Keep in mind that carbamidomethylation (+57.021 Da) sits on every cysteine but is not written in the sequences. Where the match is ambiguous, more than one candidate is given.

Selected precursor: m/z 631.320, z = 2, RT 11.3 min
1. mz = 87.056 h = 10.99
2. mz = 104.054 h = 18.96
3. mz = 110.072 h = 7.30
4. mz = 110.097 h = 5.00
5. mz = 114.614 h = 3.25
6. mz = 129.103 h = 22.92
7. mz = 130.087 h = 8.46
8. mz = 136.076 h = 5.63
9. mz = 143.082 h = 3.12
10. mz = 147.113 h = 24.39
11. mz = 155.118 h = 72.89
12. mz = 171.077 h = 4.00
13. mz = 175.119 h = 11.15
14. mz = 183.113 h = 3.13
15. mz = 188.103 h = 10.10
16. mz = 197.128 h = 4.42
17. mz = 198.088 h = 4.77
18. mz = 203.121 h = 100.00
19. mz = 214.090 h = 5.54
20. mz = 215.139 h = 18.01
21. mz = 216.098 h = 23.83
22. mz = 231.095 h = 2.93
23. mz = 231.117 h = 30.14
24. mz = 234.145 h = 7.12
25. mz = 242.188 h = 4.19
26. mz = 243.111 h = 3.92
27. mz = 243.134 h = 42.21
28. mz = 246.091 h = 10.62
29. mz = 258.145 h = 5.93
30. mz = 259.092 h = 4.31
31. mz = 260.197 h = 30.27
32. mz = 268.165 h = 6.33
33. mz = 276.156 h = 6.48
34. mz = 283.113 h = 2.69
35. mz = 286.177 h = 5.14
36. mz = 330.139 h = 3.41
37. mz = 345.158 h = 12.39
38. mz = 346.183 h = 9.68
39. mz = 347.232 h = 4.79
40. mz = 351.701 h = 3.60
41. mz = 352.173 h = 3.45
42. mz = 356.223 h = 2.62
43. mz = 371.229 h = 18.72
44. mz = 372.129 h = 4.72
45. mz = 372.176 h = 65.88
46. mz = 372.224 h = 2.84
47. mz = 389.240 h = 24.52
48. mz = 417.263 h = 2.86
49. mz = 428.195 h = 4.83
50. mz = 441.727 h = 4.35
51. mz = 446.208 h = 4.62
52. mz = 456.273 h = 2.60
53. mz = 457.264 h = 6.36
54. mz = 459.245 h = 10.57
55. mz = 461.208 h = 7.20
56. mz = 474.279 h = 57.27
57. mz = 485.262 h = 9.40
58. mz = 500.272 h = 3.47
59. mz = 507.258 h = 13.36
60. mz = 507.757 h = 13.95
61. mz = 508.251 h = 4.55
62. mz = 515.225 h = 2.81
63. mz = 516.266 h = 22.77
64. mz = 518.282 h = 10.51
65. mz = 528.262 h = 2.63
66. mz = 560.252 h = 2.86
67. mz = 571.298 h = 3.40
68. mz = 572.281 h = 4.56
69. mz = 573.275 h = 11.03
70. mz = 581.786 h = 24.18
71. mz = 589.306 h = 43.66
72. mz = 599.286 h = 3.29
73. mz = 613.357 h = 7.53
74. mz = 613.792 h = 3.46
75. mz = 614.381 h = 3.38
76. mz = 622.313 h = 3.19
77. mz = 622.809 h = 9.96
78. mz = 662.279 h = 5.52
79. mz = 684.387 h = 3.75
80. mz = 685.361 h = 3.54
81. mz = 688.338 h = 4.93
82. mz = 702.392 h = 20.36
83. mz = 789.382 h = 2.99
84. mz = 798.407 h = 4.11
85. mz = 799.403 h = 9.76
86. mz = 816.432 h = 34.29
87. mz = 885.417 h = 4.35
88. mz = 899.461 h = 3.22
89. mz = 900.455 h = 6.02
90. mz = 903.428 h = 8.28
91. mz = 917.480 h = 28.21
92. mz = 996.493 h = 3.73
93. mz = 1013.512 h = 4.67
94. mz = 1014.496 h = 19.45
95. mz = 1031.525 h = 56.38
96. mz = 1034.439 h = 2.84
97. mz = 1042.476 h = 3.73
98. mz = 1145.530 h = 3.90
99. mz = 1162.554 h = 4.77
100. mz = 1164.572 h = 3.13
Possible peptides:
- VMNTNIDGNRK (0.99)
Explained intensity: 58%
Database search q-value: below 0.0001
Precursor neutral mass: 1260.625 Da
Explained peaks: a2 203.121, y4 474.279, y9 1031.525, y5 589.306, y7 816.432, b2 231.117, y8 917.480, y1 147.113, y10++ 581.786, int NT 216.098, y1-H2O 129.103, y9++ 516.266, y6 702.392, y9-NH3 1014.496, Imm-M 104.054, y9-NH3++ 507.757, y9-H2O++ 507.258, b3 345.158, y10-NH3++ 573.275, Imm-N 87.056, int MN 246.091, y8++ 459.245, int NT-CO 188.103, precursor-NH3++ 622.809, y7-NH3 799.403, y1-NH3 130.087, y8-NH3 900.455, b4-H2O 428.195, int NT-H2O 198.088, y10 1162.554, y9-H2O 1013.512, b4 446.208, y5-NH3 572.281, y10-NH3 1145.530, y6-H2O 684.387, y6++ 351.701, y6-NH3 685.361, int NTN 330.139, y5-H2O 571.298, precursor-H2O++ 622.313, b5 560.252, y3 417.263

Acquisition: The peptides come from proteins digested with trypsin. Peptide fragmentation: HCD.